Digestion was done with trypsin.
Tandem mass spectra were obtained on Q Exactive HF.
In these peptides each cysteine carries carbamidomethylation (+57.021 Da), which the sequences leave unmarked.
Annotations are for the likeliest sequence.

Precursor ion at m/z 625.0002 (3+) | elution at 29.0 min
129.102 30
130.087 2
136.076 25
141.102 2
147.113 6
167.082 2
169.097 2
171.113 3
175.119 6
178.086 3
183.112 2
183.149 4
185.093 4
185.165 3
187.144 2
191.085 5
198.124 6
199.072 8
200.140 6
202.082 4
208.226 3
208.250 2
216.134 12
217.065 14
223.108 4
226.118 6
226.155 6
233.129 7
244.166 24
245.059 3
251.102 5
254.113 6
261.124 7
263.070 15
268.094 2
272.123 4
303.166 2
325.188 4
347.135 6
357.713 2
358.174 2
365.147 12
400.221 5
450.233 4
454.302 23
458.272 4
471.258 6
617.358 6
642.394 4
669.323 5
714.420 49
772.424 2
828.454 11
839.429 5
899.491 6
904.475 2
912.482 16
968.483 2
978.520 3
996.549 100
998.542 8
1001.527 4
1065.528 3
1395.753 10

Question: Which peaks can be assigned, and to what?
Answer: 136.076 is Y immonium, 175.119 is y1, 223.108 is a2, 226.118 is int(PAG), 251.102 is b2, 254.113 is int(PSS-H2O), 272.123 is int(PSS), 303.166 is int(SSK), 325.188 is int(NIP), 347.135 is b3-H2O, 365.147 is b3, 400.221 is int(PSSK), 458.272 is y4, 642.394 is y6, 828.454 is y8, 899.491 is y9, 978.520 is y10-H2O, 996.549 is y10, 1395.753 is y14

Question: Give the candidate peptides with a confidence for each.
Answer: YSNIPSSKPAGEALSPVR
Assignment confidence: 0.99

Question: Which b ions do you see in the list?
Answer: b2 and b3.